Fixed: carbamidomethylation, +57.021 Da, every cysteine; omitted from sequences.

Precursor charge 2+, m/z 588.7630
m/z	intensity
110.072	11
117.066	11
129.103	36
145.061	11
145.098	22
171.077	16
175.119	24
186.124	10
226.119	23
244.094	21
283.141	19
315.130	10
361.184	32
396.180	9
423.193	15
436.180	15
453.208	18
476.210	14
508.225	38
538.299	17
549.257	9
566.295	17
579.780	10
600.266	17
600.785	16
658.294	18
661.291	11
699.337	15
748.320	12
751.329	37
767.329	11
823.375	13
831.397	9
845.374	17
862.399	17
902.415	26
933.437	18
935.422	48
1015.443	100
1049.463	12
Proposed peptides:
1. DQAYVCHQR, probability 99%
PTMs: only the fixed ones
Molecular formula: C48H73N17O16S
Theoretical neutral mass: 1175.5142 Da
Precursor mass error: -2.3 ppm
Share of listed intensity explained: 20%
Bond coverage: 5 of 8
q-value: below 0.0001
Protein: Glutamine--tRNA ligase (QARS1, Q3MHH4)
Protein's organism: Bos taurus
Precursor neutral mass: 1175.511 Da
Explained peaks: 175.119 = y1; 244.094 = b2; 933.437 = y7; 845.374 = y6-NH3; 600.266 = y4; 862.399 = y6; 699.337 = y5; 423.193 = y6-NH3++; 110.072 = imm H; 315.130 = b3

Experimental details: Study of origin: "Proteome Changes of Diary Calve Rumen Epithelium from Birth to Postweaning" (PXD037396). The analysed material came from Bos taurus. Sample conditions: strain: Holstein; material: rumen epithelium. Proteins were proteolysed with trypsin. Instrument: Q Exactive HF; fragmentation: HCD.